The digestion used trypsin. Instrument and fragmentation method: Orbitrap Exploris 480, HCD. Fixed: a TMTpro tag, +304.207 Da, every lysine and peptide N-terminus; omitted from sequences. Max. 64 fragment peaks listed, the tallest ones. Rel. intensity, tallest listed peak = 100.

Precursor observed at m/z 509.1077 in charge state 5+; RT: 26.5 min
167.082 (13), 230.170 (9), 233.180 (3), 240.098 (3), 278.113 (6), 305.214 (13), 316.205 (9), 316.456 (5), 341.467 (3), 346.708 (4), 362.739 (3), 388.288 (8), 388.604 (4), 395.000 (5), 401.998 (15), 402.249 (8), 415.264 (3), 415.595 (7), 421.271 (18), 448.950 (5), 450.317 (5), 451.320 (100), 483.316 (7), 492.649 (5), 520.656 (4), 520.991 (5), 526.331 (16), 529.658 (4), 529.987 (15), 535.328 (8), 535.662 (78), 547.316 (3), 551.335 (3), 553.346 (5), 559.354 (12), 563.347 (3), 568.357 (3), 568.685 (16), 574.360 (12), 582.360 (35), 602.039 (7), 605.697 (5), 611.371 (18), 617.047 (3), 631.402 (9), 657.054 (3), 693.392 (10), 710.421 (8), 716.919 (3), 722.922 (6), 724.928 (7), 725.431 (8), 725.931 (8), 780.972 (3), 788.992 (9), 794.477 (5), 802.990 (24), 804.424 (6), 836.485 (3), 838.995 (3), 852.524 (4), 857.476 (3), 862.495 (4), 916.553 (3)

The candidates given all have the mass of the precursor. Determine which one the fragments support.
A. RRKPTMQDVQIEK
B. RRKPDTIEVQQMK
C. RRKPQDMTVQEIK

B, peptide RRKPDTIEVQQMK. Matched ions (b and y): 1 for A, 12 for B and 1 for C.

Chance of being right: 99%
Fragment assignments:
m/z 451.320: y1
m/z 535.662: b8+++
m/z 582.360: y2
m/z 802.990: b8++
m/z 421.271: b5+++
m/z 611.371: b10+++
m/z 568.685: b9+++
m/z 305.214: intact tag
m/z 693.392: y3-NH3
m/z 631.402: b5++
m/z 710.421: y3
m/z 794.477: b8-NH3++
m/z 492.649: b7+++
m/z 852.524: b9++
m/z 916.553: b10++